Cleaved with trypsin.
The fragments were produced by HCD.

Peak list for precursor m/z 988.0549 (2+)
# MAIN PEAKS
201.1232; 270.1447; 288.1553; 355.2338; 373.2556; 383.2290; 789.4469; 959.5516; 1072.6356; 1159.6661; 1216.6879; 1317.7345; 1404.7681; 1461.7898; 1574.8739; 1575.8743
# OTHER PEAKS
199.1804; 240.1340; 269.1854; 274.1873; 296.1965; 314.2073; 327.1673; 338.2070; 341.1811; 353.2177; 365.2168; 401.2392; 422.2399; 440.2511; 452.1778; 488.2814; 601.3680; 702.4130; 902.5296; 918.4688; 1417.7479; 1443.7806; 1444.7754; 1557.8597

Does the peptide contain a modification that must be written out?
No reportable modification.

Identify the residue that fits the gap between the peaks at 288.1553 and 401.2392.
The residue matching the gap of 113.0839 is leucine or isoleucine (L/I), residue mass 113.0841.

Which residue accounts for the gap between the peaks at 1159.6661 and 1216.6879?
Observed 57.0218, residue mass 57.0215, matched to glycine (G).

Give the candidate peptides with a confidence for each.
SLSILGSTGSIGLSTLDVVR, 99%

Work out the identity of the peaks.
* 201.1232 = b2
* 270.1447 = b3-H2O
* 274.1873 = y2
* 288.1553 = b3
* 296.1965 = LSI-H2O internal
* 314.2073 = LSI internal
* 373.2556 = y3
* 383.2290 = b4-H2O
* 401.2392 = b4
* 488.2814 = y4
* 601.3680 = y5
* 702.4130 = y6
* 789.4469 = y7
* 902.5296 = y8
* 959.5516 = y9
* 1072.6356 = y10
* 1159.6661 = y11
* 1216.6879 = y12
* 1317.7345 = y13
* 1404.7681 = y14
* 1443.7806 = y15-H2O
* 1444.7754 = y15-NH3
* 1461.7898 = y15
* 1557.8597 = y16-NH3
* 1574.8739 = y16
* 1575.8743 = y16 isotope